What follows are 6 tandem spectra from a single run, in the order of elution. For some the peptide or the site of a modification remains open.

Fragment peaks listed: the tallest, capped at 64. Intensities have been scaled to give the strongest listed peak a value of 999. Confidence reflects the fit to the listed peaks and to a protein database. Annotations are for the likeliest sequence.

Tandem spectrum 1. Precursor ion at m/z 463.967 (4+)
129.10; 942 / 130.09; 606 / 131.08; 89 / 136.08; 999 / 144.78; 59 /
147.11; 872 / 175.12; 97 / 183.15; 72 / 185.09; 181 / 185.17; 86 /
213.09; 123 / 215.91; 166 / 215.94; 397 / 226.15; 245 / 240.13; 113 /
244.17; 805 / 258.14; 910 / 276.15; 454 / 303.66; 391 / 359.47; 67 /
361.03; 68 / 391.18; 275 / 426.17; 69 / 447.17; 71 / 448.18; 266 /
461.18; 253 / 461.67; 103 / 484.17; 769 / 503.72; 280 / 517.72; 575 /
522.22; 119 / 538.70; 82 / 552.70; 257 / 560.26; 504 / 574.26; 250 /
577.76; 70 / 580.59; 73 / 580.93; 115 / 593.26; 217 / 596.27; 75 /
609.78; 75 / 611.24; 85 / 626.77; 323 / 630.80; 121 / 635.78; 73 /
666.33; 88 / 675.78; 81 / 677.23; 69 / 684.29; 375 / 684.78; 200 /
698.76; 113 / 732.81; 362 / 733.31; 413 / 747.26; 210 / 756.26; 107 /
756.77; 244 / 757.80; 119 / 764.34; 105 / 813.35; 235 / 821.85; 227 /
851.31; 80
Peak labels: 129.10 (y1-H2O), 130.09 (y1-NH3), 136.08 (immonium Y), 147.11 (y1), 183.15 (a2), 258.14 (y2-H2O), 276.15 (y2), 391.18 (y3), 517.72 (b8 2+), 522.22 (y4), 574.26 (b9 2+), 580.59 (y14 3+), 580.93 (y14 3+ isotope), 593.26 (y5), 630.80 (b10 2+), 666.33 (b11 2+), 764.34 (y12 2+), 813.35 (y13-NH3 2+), 821.85 (y13 2+)
Sequence: LPDYLHQELLAMDEK with a calcium ion in place of two protons (+37.947 Da); the site is not settled
Reliability: 0.90

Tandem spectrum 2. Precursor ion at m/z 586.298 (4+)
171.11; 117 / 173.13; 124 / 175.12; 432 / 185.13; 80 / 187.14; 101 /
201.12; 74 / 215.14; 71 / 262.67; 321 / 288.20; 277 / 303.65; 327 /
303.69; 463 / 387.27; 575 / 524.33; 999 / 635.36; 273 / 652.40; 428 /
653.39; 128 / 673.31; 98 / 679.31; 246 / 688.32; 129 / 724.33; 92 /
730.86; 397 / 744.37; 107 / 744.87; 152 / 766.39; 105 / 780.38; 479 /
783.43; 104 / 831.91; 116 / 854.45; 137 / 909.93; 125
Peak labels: 171.11 (int. GL), 173.13 (int. IS-CO), 175.12 (y1), 185.13 (int. LA), 201.12 (int. IS), 262.67 (y4 2+), 288.20 (y2), 387.27 (y3), 524.33 (y4), 635.36 (y5-NH3), 652.40 (y5), 679.31 (b14-H2O 2+), 688.32 (b14 2+), 744.87 (b15 2+), 780.38 (b16 2+), 783.43 (y6), 854.45 (y7), 909.93 (b18 2+)
Sequence: TGGEFGLPHGLAISIAMQHVIR + a calcium ion in place of two protons (+37.947 Da) (site open)
Reliability: 0.40
Not ruled out: none of these [0.60]

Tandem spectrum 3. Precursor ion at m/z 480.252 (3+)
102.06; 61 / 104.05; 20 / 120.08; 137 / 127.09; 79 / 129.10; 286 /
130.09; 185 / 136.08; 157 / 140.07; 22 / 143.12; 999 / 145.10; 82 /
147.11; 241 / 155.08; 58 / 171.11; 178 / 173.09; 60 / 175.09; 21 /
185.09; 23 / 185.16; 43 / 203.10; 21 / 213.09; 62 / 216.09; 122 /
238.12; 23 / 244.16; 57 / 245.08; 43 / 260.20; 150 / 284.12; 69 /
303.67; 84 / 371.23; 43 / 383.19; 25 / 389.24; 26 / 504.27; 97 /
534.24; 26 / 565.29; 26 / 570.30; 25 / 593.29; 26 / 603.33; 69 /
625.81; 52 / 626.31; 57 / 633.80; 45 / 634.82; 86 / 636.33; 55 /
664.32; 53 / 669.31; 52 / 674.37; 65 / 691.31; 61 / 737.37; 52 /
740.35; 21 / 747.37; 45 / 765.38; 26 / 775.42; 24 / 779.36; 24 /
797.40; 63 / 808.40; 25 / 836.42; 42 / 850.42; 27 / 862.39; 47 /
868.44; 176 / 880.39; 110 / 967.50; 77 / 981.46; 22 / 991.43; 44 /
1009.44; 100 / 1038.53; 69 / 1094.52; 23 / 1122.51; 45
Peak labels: nothing assigned
Sequence: none found

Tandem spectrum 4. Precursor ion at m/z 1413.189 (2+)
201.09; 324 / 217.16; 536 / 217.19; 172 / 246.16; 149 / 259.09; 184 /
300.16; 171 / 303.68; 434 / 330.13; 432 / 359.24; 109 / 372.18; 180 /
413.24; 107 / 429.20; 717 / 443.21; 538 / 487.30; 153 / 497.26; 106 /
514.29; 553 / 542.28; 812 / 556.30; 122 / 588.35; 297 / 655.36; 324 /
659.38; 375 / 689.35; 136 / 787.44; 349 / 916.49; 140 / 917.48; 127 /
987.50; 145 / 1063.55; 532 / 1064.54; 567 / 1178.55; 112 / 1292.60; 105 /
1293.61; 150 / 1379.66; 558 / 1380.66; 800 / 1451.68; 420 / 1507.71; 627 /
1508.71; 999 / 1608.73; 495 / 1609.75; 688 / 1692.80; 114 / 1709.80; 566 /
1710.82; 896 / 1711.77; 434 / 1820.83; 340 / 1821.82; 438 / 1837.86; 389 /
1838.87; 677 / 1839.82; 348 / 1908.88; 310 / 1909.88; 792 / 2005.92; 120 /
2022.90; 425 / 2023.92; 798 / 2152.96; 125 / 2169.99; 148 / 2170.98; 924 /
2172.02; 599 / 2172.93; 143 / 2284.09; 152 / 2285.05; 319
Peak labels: 201.09 (int. AE), 246.16 (y2), 259.09 (int. EE), 300.16 (b3), 330.13 (int. AEE), 359.24 (y3), 372.18 (int. EEI), 429.20 (b4), 443.21 (int. AEEI), 487.30 (y4), 514.29 (a5), 542.28 (b5), 588.35 (y5), 655.36 (b6), 659.38 (y6), 787.44 (y7), 916.49 (b8), 987.50 (b9), 1063.55 (y9), 1293.61 (y11), 1380.66 (y12), 1451.68 (y13), 1508.71 (y14), 1609.75 (y15), 1692.80 (y16-H2O), 1710.82 (y16), 1820.83 (y17-H2O), 1821.82 (y17-NH3), 1838.87 (y17), 1909.88 (b18), 2005.92 (y19-H2O), 2023.92 (y19), 2152.96 (y20-H2O), 2170.98 (y20), 2284.09 (y21)
Sequence: VAEEIIFNAQTTGASN[Deamidated]DFEQATQLAR
Reliability: 0.70
Not ruled out: VAEEIIFNAQTTGASNDFEQ[Deamidated]ATQLAR [0.10]; none of these [0.20]
Positional isomers that this scan does not fully resolve.

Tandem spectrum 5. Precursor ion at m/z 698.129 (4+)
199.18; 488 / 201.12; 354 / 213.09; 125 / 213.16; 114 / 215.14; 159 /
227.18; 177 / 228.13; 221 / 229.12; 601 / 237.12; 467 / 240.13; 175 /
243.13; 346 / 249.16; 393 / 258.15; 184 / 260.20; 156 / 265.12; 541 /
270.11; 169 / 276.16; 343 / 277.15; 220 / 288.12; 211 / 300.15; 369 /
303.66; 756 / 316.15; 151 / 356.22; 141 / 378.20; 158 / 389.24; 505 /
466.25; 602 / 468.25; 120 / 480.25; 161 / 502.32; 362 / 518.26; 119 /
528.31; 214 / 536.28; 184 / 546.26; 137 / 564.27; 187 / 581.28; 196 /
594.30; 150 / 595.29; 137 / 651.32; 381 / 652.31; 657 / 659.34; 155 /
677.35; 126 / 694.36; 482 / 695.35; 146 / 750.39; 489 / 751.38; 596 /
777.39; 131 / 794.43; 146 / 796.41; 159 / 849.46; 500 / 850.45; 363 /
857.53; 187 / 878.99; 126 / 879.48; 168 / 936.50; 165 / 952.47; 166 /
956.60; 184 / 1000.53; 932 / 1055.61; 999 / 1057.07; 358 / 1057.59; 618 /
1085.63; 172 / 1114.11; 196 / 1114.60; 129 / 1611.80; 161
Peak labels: 258.15 (y2-H2O), 270.11 (int. GET-H2O), 276.16 (y2), 288.12 (int. GET), 300.15 (b3), 356.22 (int. LEL), 378.20 (int. TYL), 389.24 (y3), 502.32 (y4), 536.28 (a5), 546.26 (b5-H2O), 564.27 (b5), 659.34 (b6-H2O), 677.35 (b6), 857.53 (y7), 878.99 (y15 2+), 936.50 (y16 2+), 956.60 (y8), 1000.53 (y18 2+), 1057.07 (y19 2+)
Sequence: IGETYLIGADGEKN[Deamidated]NKEVLELILEK
Reliability: 0.50
Not ruled out: IGETYLIGADGEKNN[Deamidated]KEVLELILEK [0.45]
Positional isomers that this scan does not fully resolve.

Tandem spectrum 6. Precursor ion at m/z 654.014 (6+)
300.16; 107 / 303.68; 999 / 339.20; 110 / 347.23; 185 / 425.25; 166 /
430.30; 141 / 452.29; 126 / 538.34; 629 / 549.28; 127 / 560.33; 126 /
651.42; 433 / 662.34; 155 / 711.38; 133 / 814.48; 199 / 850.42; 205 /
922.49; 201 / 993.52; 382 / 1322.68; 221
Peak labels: 300.16 (int. LAD), 347.23 (y3), 425.25 (b4), 538.34 (b5), 560.33 (y5), 651.42 (b6), 711.38 (y13 2+), 814.48 (b7), 850.42 (y15 2+), 1322.68 (y12)
Sequence: KAPQILYAGNSISSNYLADLVDYVADKDFSVNVISK isolated at M+1
Reliability: 0.80
Not ruled out: KAPQILYAGNSISSN[Deamidated]YLADLVDYVADKDFSVNVISK [0.05]; KAPQILYAGN[Deamidated]SISSNYLADLVDYVADKDFSVNVISK [0.05]
The 1 Da shift has two readings: isotope or deamidation.

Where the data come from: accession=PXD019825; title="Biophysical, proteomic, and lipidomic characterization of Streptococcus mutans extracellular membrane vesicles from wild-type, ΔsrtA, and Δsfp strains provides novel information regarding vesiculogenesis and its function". The sample under study is from Streptococcus mutans serotype C. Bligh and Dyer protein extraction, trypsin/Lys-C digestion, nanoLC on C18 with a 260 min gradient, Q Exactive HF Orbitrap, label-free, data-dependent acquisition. Experimental condition: material: cytoplasmic membrane; medium: Terleckyj defined medium; genotype: wild type. The proteins underwent trypsin digestion. Acquired on Q Exactive HF.